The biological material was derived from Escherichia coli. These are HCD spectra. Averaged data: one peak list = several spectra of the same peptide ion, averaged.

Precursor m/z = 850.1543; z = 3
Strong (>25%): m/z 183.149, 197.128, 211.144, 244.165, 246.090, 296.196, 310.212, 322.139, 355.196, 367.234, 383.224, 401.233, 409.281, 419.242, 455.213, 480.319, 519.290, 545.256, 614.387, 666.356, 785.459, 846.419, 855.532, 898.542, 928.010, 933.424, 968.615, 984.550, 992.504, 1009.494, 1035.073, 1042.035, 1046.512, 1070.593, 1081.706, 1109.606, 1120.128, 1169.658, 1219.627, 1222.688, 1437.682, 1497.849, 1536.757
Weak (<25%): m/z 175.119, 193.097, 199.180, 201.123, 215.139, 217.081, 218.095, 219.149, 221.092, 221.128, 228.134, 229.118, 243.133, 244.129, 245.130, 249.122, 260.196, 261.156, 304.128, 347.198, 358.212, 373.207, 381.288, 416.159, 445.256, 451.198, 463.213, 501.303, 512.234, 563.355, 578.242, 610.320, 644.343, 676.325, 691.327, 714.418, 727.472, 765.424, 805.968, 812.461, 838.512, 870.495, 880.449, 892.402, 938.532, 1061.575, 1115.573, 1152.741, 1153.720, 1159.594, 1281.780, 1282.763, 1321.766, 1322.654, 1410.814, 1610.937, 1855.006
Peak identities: 244.165 y2, 373.207 y3, 501.303 y4, 614.387 y5, 727.472 y6, 855.532 y7, 968.615 y8, 1081.706 y9, 1152.741 y10, 1281.780 y11, 1410.814 y12, 1497.849 y13, 1610.937 y14, 805.968 y14++, 870.495 y15++, 1855.006 y16, 928.010 y16++, 984.550 y17++, 1035.073 y18++, 1070.593 y19++, 1120.128 y20++, 1169.658 y21++, 812.461 y22+++, 211.144 b2, 310.212 b3, 409.281 b4, 480.319 b5, 355.196 y3-H2O, 838.512 y7-NH3, 1061.575 y19-H2O++, 563.355 b6-H2O, 183.149 a2, 381.288 a4, 197.128 PV internal, 201.123 LS internal, 215.139 TL internal, 217.081 SE internal, 229.118 LN(+0.98) internal, 243.133 EL internal, 296.196 PVV internal, 367.234 PVVA internal, 1282.763 y11 13C
Possible peptides:
1. LPVVATLN(+0.98)ELSEEALIQILKEPK (very high, 99%)
Mods: deamidation on N8 | Protein match: ATP-dependent Clp protease ATP-binding subunit ClpX (clpX, P0A6H1) | Order not fixed by the main ion series: P22-K23